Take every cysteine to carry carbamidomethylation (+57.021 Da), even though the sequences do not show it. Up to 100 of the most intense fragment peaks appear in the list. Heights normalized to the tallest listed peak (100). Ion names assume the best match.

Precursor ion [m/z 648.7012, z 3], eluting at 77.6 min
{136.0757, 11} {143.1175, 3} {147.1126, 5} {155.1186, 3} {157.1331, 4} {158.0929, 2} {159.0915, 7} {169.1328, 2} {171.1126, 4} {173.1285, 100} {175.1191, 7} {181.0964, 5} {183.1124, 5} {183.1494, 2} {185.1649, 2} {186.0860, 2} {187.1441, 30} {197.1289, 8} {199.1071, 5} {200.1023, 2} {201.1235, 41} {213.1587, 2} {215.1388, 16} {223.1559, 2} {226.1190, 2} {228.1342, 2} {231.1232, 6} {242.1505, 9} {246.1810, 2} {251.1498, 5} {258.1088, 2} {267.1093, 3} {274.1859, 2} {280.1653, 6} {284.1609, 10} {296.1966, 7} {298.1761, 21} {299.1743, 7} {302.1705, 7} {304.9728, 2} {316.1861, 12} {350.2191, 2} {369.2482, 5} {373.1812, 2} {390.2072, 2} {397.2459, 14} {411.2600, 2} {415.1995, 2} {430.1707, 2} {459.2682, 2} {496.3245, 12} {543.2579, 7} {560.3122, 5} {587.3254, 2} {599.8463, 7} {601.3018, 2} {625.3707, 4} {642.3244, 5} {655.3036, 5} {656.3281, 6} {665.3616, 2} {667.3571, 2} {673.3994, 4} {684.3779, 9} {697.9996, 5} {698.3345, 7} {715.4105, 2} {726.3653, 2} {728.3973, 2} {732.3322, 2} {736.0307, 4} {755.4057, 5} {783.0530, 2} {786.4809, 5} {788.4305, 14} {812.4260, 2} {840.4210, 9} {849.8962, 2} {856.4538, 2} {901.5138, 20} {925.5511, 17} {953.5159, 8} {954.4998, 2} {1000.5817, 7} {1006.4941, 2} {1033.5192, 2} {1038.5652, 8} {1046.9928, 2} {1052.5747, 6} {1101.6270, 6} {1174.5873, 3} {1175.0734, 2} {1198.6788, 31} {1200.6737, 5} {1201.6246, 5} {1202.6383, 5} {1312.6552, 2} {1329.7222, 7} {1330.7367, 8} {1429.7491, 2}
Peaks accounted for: y1 147.1126 | y2 246.1810 | y4 496.3245 | y5 625.3707 | y6 788.4305 | y7 901.5138 | y8 1000.5817 | y9 1101.6270 | y10 1198.6788 | y10++ 599.8463 | y11 1329.7222 | y11++ 665.3616 | b2 201.1235 | b3 302.1705 | b2-H2O 183.1124 | b3-H2O 284.1609 | b4-H2O 397.2459 | b7-H2O 728.3973 | a2 173.1285 | int(PT-CO) 171.1126 | int(PT-H2O) 181.0964 | int(VI-CO) 185.1649 | int(TI-CO) 187.1441 | int(TI-H2O) 197.1289 | int(PT) 199.1071 | int(VI) 213.1587 | int(TI) 215.1388 | int(HI-CO) 223.1559 | int(HI) 251.1498 | int(EH) 267.1093 | int(PTV-H2O) 280.1653 | int(PTV) 298.1761 | int(TIT) 316.1861 | int(HIV) 350.2191 | int(PTVI) 411.2600 | int(YEH) 430.1707 | int(IYEH) 543.2579 | imm. Y 136.0757 | y11 isotope 1330.7367
Putative peptide: TVTITVMPTVIYEHIVK
Certainty: 99%
Modified residues: none | Calculated monoisotopic mass: 1943.0802 Da | Precursor mass error: +0.8 ppm | Explained intensity: 65% | Bonds covered: 12 of 16 | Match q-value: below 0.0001 | Source protein: PDZ domain-containing protein (DPMN_083918, A0A9D3Y9V6) | Neutral mass: 1943.082 Da | Residues the ladder does not order: T1-V2, I4-V6, H14-I15

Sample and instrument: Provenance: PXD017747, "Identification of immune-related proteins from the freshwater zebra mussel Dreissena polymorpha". Biological source: Dreissena polymorpha. Digestion protease: trypsin. Data were collected on Q Exactive HF.